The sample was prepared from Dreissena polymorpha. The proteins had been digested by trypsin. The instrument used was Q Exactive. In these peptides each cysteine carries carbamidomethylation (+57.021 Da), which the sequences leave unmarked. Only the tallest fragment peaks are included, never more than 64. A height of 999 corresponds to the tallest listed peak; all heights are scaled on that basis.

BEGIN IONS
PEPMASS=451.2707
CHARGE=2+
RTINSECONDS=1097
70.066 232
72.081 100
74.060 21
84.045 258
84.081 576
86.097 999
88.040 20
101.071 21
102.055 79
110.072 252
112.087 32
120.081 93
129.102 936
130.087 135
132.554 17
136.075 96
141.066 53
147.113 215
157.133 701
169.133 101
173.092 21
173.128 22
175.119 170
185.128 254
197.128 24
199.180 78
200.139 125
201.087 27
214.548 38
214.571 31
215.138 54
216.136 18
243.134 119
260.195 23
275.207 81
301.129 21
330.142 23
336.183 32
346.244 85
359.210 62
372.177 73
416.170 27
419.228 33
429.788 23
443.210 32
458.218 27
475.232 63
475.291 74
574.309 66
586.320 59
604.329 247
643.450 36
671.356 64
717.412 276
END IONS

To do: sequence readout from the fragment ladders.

The precursor ion at m/z 451.2707 carries charge 2+, so its neutral mass is 900.527 Da.

y series, C-terminal residue first, counted from water plus a proton (19.018):
y1 147.113: +128.095 = K
y2 275.207: +128.094 = K
y3 346.244: +71.037 = A
y4 475.291: +129.047 = E
y5 604.329: +129.038 = E
y6 717.412: +113.083 = L/I
MH+ minus the last y ion: 184.12 = a gap that could be A + L/I

Sequence with mass gaps: [184.12]LEEAKK. L = Leu or Ile.

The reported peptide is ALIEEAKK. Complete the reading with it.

AL accounts for the 184.12 gap (calc. 184.121).
Calculated mass 900.528 Da; observed 900.527 Da.

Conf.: 99%
Peak labels: 84.045 imm. E-H2O, 84.081 imm. K-NH3, 86.097 imm. L/I, 102.055 imm. E, 129.102 y1-H2O, 130.087 y1-NH3, 147.113 y1, 157.133 a2, 173.092 internal-EA-CO, 185.128 b2, 200.139 internal-AK, 201.087 internal-EA, 215.138 internal-IE-CO, 243.134 internal-IE, 275.207 y2, 346.244 y3, 359.210 y6(2+), 372.177 internal-IEE, 443.210 internal-IEEA, 475.291 y4, 586.320 y5-H2O, 604.329 y5, 717.412 y6